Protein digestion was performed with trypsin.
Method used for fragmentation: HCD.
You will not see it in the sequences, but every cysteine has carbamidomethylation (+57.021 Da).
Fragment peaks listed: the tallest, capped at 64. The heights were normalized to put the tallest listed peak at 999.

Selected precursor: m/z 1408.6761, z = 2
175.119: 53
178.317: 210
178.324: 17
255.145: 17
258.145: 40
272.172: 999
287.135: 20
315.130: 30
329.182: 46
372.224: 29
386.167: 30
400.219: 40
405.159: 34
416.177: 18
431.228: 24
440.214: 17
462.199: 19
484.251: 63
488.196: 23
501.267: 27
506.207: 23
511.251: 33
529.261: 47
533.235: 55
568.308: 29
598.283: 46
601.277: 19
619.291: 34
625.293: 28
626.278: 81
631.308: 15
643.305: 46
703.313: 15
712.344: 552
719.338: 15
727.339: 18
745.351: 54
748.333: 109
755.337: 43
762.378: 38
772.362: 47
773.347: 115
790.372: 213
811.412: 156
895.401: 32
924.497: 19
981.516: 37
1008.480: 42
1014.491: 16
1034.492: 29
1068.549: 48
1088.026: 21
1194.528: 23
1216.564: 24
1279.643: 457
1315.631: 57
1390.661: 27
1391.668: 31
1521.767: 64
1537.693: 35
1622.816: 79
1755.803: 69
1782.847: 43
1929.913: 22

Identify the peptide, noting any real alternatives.
SGIAAENFPFCTIEPNSGIVPMPDPR (0.99)

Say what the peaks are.
175.119 -> y1; 255.145 -> y2-NH3; 258.145 -> b3; 272.172 -> y2; 315.130 -> internal AEN; 329.182 -> b4; 372.224 -> a5; 386.167 -> internal AAEN; 400.219 -> b5; 405.159 -> internal PFC; 462.199 -> internal AENF; 484.251 -> y4; 501.267 -> a6; 506.207 -> internal PFCT; 511.251 -> b6-H2O; 529.261 -> b6; 568.308 -> internal PNSGIV; 619.291 -> internal PFCTI; 625.293 -> b7-H2O; 626.278 -> b7-NH3; 643.305 -> b7; 712.344 -> y6; 748.333 -> internal PFCTIE; 762.378 -> a8; 772.362 -> b8-H2O; 773.347 -> b8-NH3; 790.372 -> b8; 811.412 -> y7; 924.497 -> y8; 981.516 -> y9; 1034.492 -> b10; 1068.549 -> y10; 1194.528 -> b11; 1279.643 -> y12; 1391.668 -> y13-NH3; 1521.767 -> y14; 1537.693 -> b14; 1622.816 -> y15; 1782.847 -> y16; 1929.913 -> y17